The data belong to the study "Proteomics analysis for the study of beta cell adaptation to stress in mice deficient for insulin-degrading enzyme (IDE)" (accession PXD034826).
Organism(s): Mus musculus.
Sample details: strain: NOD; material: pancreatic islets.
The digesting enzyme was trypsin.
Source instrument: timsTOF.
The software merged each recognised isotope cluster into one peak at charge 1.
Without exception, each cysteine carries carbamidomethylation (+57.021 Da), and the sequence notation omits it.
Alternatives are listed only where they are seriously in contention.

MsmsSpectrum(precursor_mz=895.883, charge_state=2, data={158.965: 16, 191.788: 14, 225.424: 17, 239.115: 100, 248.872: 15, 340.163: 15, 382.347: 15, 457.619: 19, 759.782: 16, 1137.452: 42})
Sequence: THTGEKPYACSHCDK
Match confidence: 0.60
Labelled peaks: y9 at 1137.452, b2 at 239.115, b3 at 340.163